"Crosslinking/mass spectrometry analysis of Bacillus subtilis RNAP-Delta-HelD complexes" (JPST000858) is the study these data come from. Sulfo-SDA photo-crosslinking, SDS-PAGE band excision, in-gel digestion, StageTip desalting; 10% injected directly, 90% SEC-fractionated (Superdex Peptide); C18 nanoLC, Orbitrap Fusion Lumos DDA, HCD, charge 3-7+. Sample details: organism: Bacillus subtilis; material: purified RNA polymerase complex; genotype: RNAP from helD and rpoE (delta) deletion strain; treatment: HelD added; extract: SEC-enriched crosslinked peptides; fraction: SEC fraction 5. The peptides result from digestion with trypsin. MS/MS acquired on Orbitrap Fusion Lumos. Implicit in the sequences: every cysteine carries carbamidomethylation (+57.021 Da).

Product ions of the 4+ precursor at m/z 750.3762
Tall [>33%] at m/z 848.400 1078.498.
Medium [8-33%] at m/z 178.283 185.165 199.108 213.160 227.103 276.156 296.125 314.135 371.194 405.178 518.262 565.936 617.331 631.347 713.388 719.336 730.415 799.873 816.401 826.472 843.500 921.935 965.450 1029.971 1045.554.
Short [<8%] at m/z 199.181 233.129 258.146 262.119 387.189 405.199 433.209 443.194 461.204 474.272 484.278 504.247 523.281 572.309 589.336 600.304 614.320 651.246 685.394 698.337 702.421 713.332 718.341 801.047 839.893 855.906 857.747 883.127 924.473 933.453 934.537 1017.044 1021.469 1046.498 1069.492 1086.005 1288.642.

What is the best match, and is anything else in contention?
LIFNEILPESFPYM[Oxidation]NEPTKSNIEEK
Probability correct: 99%

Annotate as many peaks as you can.
m/z 199.108: internal PT
m/z 199.181: a2
m/z 227.103: internal PE
m/z 258.146: y2-H2O
m/z 262.119: internal FN
m/z 276.156: y2
m/z 296.125: internal PES-H2O
m/z 314.135: internal PES
m/z 387.189: y3-H2O
m/z 405.199: y3
m/z 461.204: internal PESF
m/z 504.247: internal IFNE
m/z 523.281: y9 2+
m/z 565.936: y14 3+
m/z 589.336: a5
m/z 600.304: b5-NH3
m/z 614.320: y5-H2O
m/z 617.331: b5
m/z 651.246: internal PYM[Oxidation]NE
m/z 702.421: a6
m/z 713.388: b6-NH3
m/z 718.341: y12 2+
m/z 719.336: y18 3+
m/z 730.415: b6
m/z 799.873: y13 2+
m/z 816.401: y14-CH4SO 2+
m/z 826.472: b7-NH3
m/z 839.893: y14-NH3 2+
m/z 843.500: b7
m/z 848.400: y14 2+
m/z 921.935: y15 2+
m/z 933.453: y16-CH4SO 2+
m/z 965.450: y16 2+
m/z 1021.469: y17-NH3 2+
m/z 1029.971: y17 2+
m/z 1045.554: y9
m/z 1046.498: y18-CH4SO 2+
m/z 1069.492: y18-H2O 2+
m/z 1078.498: y18 2+
m/z 1288.642: y11

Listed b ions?
b5, b6 and b7.

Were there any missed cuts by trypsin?
Yes, 1: after K19.